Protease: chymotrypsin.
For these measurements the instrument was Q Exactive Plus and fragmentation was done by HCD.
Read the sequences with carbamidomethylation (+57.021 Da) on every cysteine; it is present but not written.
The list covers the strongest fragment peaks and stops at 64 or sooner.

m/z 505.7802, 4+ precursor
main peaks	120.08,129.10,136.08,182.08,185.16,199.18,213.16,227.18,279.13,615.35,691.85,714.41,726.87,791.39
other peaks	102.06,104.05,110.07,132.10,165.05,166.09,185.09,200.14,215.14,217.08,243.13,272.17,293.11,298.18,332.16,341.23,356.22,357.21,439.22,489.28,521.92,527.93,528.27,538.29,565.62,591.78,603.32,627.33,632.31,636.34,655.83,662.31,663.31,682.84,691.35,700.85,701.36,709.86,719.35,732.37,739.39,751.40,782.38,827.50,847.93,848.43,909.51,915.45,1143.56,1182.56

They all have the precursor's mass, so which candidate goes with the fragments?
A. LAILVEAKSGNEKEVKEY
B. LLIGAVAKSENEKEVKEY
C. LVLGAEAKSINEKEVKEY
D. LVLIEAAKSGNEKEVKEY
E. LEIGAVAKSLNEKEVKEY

Option: D; peptide: LVLIEAAKSGNEKEVKEY.

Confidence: 99%
Fragment annotation: 102.06 -> imm. E, 136.08 -> imm. Y, 182.08 -> y_1, 185.16 -> a_2, 199.18 -> LI-CO internal, 200.14 -> AK internal, 213.16 -> b_2, 215.14 -> IE-CO internal, 227.18 -> LI internal, 243.13 -> IE internal, 293.11 -> y_2-H2O, 356.22 -> LIE internal, 357.21 -> KEV internal, 439.22 -> y_3, 527.93 -> y_14^3, 528.27 -> y_14^3 M+1, 538.29 -> y_4, 565.62 -> y_15^3, 591.78 -> y_10^2, 603.32 -> y_16^3, 636.34 -> y_17^3, 655.83 -> y_11^2, 682.84 -> y_12-NH3^2, 691.35 -> y_12^2, 726.87 -> y_13^2, 782.38 -> y_14-H2O^2, 791.39 -> y_14^2, 847.93 -> y_15^2, 848.43 -> y_15^2 M+1, 1182.56 -> y_10